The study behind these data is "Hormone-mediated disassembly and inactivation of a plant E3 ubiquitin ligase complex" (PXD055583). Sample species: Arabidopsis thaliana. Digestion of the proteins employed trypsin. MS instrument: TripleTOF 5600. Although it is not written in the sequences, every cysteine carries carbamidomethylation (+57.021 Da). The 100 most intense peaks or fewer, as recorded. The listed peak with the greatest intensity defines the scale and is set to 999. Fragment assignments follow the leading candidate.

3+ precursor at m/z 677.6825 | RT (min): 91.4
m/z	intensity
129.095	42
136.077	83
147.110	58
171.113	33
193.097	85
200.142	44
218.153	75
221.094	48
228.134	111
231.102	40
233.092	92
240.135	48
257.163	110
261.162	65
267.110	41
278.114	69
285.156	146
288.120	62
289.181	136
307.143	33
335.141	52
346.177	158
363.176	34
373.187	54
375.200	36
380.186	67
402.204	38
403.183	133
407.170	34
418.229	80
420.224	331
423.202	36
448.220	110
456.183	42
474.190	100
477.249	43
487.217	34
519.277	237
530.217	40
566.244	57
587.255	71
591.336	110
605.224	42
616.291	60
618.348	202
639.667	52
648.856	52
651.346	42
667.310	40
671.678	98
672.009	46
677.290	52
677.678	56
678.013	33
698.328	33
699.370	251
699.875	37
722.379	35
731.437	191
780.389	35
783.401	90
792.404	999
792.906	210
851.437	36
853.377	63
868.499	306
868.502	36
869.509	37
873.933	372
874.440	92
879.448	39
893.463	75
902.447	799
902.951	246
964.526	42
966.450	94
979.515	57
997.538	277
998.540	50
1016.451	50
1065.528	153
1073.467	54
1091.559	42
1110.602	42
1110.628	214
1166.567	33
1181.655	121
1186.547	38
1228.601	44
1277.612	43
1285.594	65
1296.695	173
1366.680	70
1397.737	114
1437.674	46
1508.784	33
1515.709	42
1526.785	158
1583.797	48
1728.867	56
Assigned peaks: 218.153 [y2 +AK] | 418.229 [y4 +EA] | 519.277 [y5 +T] | 618.348 [y6 +V] | 731.437 [y7 +L] | 868.499 [y8 +H] | 997.538 [y9 +E] | 1110.628 [y10 +L] | 1181.655 [y11 +A] | 591.336 [y11 2+] | 1296.695 [y12 +D] | 648.856 [y12 2+] | 1397.737 [y13 +T] | 699.370 [y13 2+] | 1526.785 [y14 +E] | 1583.797 [y15 +G] | 792.404 [y15 2+] | 873.933 [y16 2+ +Y] | 902.447 [y17 2+ +G] | 228.134 [b3 +GGL] | 285.156 [b4 +G] | 448.220 [b5 +Y] | 979.515 [y9-H2O] | 1508.784 [y14-H2O] | 783.401 [y15-H2O 2+] | 1728.867 [y16-H2O] | 1016.451 [b11-H2O] | 698.328 [b14-H2O 2+] | 200.142 [a3] | 257.163 [a4] | 420.224 [a5] | 671.678 [parent-H2O 3+] | 677.678 [parent 3+] | 171.113 [int GL] | 193.097 [int GY-CO] | 221.094 [int GY] | 267.110 [int EH] | 278.114 [int GYG] | 288.120 [int GET] | 136.077 [immonium Y] | 672.009 [parent-H2O 3+ isotope] | 678.013 [parent 3+ isotope] | 699.875 [y13 2+ isotope] | 792.906 [y15 2+ isotope] | 869.509 [y8 isotope] | 874.440 [y16 2+ isotope] | 902.951 [y17 2+ isotope] | 998.540 [y9 isotope]
Top hit: GGLGYGETDALEHLVTEAAK
Estimated confidence: 0.99
Alternatives: none found
Formula: C88H139N23O32
Share of listed intensity explained: 71%